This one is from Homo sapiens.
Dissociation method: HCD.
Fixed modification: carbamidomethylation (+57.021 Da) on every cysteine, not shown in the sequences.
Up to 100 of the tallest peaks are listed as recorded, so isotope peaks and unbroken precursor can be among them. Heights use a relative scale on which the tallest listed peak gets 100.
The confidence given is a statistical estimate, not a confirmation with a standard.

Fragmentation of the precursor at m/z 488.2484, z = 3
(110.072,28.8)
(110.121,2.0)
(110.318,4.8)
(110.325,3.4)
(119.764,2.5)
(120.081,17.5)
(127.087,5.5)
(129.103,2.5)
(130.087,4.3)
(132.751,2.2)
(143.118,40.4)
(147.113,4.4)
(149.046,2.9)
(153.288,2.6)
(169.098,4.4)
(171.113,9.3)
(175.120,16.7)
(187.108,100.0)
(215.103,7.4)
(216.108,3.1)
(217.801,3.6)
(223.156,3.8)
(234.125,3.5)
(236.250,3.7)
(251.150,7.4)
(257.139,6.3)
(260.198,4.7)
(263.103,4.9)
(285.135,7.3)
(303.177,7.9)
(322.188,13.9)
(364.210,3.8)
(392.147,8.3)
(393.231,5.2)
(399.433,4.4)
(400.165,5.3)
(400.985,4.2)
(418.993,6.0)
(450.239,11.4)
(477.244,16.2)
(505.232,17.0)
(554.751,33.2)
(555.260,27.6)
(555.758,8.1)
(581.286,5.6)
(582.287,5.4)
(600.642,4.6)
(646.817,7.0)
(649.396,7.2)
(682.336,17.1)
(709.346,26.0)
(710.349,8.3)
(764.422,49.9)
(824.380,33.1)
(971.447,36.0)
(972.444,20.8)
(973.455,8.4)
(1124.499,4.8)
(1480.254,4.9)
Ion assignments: y1 +R at 175.120, y2 +Q at 303.177, y3 +F at 450.239, y4 +M at 581.286, y5 +Q at 709.346, y6 +D at 824.380, y7 +F at 971.447, y8^2+ +H at 554.751, y10^2+ +AL at 646.817, y11^2+ +A at 682.336, b2 +VA at 171.113, a2 at 143.118, internal LH-28 at 223.156, internal LH at 251.150, internal HF-28 at 257.139, internal FD at 263.103, internal HF at 285.135, internal ALH at 322.188, internal HFD at 400.165, H immonium at 110.072, F immonium at 120.081, y5 13C at 710.349, y7 13C at 972.444, y7 13C2 at 973.455
Candidates:
1. VAALHFDQMFQR	99%
Elemental formula: C66H99N19O17S; Monoisotopic mass: 1461.7187 Da; Precursor mass error: +3.2 ppm; Intensity explained: 52%; Bond coverage: 10 of 11; Neutral mass: 1461.723 Da